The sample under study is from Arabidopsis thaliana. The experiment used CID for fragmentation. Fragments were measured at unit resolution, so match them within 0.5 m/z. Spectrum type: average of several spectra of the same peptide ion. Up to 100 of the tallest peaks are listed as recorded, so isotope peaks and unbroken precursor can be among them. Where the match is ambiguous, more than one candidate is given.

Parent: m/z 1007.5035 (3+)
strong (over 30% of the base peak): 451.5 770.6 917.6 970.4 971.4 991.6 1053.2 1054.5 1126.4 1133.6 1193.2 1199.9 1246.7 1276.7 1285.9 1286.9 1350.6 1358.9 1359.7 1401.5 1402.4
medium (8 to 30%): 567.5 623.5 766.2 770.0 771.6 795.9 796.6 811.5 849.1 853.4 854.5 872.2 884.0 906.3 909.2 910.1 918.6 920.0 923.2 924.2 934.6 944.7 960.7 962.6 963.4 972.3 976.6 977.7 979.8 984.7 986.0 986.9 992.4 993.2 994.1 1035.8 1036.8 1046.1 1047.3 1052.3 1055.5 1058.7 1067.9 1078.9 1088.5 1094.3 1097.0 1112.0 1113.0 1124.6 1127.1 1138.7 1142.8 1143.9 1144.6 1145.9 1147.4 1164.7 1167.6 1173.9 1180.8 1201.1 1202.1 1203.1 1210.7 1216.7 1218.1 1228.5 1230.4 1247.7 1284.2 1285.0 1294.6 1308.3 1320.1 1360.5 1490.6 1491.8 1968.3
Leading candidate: (itraq8)-TYC(cam)LQYLEDFSEIHFFGDK(itraq8)
Estimated confidence: 99%
Mods: an iTRAQ 8-plex tag on the N-terminus, carbamidomethylation on C3 and an iTRAQ 8-plex tag on K19
Theoretical neutral mass: 3019.4887 Da
Cleavages seen: 12 of 18
Organism: Arabidopsis thaliana
Order not shown by the fragments: Y2-Q5, E8-D9, F10-E12
Assigned peaks:
451.5  y1
623.5  y3
766.2  y10²⁺
770.6  y4
771.6  y4 13C
917.6  y5
918.6  y5 13C
944.7  y13²⁺
970.4  b5
1054.5  y6
1055.5  y6 13C
1126.4  b15²⁺
1133.6  b6
1167.6  y7
1199.9  b16²⁺
1228.5  b17²⁺
1246.7  b7
1247.7  b7 13C
1276.7  b18-H2O²⁺
1285.9  b18²⁺
1308.3  y18²⁺
1490.6  b9
1491.8  b9 13C